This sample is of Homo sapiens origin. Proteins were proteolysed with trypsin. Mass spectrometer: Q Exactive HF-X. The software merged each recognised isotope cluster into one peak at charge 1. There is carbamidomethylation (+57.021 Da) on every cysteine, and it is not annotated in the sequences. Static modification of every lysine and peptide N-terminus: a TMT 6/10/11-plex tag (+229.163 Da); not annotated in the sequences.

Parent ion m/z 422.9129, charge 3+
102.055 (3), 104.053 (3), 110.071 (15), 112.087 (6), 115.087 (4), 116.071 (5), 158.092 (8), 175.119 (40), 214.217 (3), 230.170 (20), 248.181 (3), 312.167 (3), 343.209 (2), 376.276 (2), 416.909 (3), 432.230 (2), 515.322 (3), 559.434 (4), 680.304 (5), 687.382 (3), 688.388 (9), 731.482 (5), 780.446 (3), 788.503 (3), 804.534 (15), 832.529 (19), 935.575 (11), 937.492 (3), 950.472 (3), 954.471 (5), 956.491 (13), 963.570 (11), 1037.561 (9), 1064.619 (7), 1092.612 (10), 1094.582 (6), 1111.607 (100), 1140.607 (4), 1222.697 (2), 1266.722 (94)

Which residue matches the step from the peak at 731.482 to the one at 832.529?
Gap 101.047: threonine (T), residue mass 101.048.

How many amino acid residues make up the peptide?
Residues: 7.

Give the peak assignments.
175.119 (y1 +R) | 680.304 (y6) | 731.482 (b3 +KGS) | 832.529 (b4 +T) | 963.570 (b5 +M) | 1092.612 (b6 +E) | 158.092 (y1-NH3) | 559.434 (a1) | 804.534 (a4) | 935.575 (a5) | 1064.619 (a6) | 416.909 (p-H2O+++) | 1266.722 (p) | 102.055 (immonium E) | 104.053 (immonium M) | 112.087 (immonium R-NH3) | 230.170 (whole tag)

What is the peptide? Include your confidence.
KGSTMER, 98%

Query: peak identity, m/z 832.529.
Peak m/z 832.529 -> b4: the first 4 residues (KGST), charge 1+.

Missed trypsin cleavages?
The chain stayed uncut after K1, which makes 1.

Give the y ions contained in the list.
y1 and y6.

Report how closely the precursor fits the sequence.
The error is +0.1 ppm, given a calculated m/z of 422.9129.